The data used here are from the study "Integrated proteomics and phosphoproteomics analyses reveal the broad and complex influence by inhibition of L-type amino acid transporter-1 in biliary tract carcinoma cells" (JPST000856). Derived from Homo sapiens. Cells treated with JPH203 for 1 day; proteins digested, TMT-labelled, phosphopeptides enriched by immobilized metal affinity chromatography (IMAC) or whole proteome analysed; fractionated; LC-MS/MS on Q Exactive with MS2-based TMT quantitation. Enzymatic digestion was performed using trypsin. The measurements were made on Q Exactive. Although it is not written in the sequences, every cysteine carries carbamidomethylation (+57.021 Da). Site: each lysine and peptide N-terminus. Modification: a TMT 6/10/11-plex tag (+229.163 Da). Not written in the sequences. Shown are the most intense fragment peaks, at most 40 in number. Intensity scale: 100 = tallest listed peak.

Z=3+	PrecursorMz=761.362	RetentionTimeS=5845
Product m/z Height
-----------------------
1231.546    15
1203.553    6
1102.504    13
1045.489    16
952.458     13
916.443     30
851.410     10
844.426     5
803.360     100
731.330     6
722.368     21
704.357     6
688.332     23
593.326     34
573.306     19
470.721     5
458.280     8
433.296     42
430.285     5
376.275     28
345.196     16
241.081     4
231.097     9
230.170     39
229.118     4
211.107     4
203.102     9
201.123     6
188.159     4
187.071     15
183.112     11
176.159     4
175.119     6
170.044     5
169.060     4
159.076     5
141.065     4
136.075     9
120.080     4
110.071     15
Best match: DIDDDLEGEVTEECGK
Confidence in the match: 99%
Runners-up: n/a
Mods: only the fixed ones | Matched intensity: 87% | Residues whose order the peaks leave open: none
Annotation:
376.275: y1
433.296: y2
593.326: y3
722.368: y4
851.410: y5
952.458: y6
345.196: b1
458.280: b2
573.306: b3
688.332: b4
803.360: b5
916.443: b6
1045.489: b7
1102.504: b8
1231.546: b9
704.357: y4-H2O
430.285: a2
1203.553: a9
159.076: internal-EG-CO
169.060: internal-EG-H2O
183.112: internal-VT-H2O
187.071: internal-EG
201.123: internal-VT
203.102: internal-TE-CO
229.118: internal-ID
231.097: internal-TE
230.170: cleaved tag